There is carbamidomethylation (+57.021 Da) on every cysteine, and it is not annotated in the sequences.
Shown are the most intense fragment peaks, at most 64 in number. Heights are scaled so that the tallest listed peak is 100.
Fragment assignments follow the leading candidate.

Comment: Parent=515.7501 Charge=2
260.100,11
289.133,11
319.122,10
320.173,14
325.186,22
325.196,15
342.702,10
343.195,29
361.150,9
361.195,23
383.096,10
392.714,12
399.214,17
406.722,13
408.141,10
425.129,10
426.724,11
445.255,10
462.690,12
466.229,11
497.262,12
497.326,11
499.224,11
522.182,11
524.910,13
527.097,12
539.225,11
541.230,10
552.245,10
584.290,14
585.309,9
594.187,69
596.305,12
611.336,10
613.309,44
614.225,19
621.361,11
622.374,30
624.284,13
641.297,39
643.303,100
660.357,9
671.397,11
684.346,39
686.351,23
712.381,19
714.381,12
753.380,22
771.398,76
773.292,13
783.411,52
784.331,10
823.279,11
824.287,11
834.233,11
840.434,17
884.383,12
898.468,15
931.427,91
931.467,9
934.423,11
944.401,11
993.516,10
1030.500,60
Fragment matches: y4 319.122 | y7 +PQV 643.303 | y8 +K 771.398 | y9 +C 931.427 | b5 613.309 | b6 +V 712.381 | b7 +A 783.411 | b8 +G 840.434 | y8-18 753.380 | precursor 1030.500 | PQV internal 325.186
Best hit: VCKPQVAGGD [99%]
Mods: only the fixed ones; Calculated monoisotopic mass: 1029.4913 Da; Precursor error: -5.5 ppm; Backbone bonds with an ion: 7 of 9; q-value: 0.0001; Protein match: Uncharacterized protein (CCNA_03557, A0A0H3CBW5); Protein positions: 101-110; Taxon: Caulobacter vibrioides; Specificity: one end was not made by the enzyme; Stretches of unproven order: P4-Q5, G9-D10

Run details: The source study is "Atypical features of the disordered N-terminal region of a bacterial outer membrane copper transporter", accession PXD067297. Organism of origin: Caulobacter vibrioides NA1000. Experimental condition: strain: NA1000; medium: PYE. Digestion of the proteins employed trypsin. The instrument in this experiment was timsTOF Pro.